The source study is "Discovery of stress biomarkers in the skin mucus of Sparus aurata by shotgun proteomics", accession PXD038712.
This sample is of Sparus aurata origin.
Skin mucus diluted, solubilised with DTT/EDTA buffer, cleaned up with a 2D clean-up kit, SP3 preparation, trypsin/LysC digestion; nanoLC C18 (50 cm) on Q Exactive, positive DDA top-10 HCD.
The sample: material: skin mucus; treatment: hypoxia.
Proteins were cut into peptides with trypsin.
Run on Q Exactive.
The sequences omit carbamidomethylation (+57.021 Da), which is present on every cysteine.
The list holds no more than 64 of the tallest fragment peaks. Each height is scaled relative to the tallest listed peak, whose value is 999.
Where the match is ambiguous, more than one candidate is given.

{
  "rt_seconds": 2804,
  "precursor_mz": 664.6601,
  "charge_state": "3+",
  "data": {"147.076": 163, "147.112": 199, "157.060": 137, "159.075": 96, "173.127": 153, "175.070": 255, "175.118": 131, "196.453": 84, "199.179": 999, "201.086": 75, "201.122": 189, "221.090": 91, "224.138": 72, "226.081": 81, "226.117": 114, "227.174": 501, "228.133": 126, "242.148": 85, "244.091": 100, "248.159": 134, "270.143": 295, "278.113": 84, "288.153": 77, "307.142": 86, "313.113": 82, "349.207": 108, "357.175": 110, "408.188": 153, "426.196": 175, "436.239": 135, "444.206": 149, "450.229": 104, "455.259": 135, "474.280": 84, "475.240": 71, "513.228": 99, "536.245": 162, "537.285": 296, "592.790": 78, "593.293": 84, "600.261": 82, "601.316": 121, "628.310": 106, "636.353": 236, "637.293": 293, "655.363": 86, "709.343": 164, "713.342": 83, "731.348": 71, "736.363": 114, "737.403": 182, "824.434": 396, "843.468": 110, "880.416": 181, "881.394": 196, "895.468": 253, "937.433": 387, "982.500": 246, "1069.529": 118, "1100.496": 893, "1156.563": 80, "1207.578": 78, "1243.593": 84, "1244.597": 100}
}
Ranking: {"SSLSSSSLSSSSASTVTSTTK": "99%"}
Mods: none
Elemental formula: C78H138N22O38
Precursor mass error: +2.1 ppm
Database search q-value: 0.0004
Measured neutral mass: 1990.958 Da
Specificity: one end was not made by the enzyme
Order not shown by the fragments: S4-L8
Peak identities: y1 = 147.112; y2 = 248.159; y3 = 349.207; y4 = 436.239; y5 = 537.285; y6 = 636.353; y7 = 737.403; y8 = 824.434; y9 = 895.468; y10 = 982.500; y11 = 1069.529; y12 = 1156.563; y13 = 1243.593; b2 = 175.070; b3 = 288.153; b2-H2O = 157.060; b3-H2O = 270.143; b4-H2O = 357.175; b5-H2O = 444.206; b8-H2O = 731.348; a2 = 147.076; y13 isotope = 1244.597